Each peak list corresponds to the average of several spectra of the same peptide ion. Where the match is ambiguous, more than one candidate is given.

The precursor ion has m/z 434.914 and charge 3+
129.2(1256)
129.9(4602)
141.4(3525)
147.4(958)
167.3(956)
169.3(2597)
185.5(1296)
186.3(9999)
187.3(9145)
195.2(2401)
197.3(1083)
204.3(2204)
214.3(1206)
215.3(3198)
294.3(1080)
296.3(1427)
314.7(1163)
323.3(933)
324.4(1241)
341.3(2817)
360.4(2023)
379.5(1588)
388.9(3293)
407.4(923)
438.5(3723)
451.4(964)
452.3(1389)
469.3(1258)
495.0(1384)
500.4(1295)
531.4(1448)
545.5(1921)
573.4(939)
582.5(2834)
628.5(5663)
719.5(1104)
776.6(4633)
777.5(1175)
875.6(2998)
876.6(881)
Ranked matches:
- NVTLVGHLQHGK, very strong, 99%
Modifications: none
Elemental formula: C57H95N19O16
Theoretical neutral mass: 1301.7204 Da
Explained intensity: 51%
Backbone bonds with an ion: 9 of 11
Residues the ladder does not order: N1-V2, G11-K12
Fragment annotation: y1-H2O = 129.2 | a2 or y2-H2O = 186.3 | y2 = 204.3 | b2 = 214.3 | y3-H2O = 323.3 | y3 = 341.3 | y6²⁺ = 360.4 | y7²⁺ = 388.9 | y8²⁺ = 438.5 | y4-H2O = 451.4 | y4-NH3 = 452.3 | y4 = 469.3 | y9²⁺ = 495.0 | y10²⁺ = 545.5 | y5 = 582.5 | y6 = 719.5 | y7 = 776.6 | y7 13C = 777.5 | y8 = 875.6 | y8 13C = 876.6

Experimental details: This sample is of Zea mays origin. MS/MS fragmentation: HCD. The fragment scans are low resolution (about ±0.5 m/z).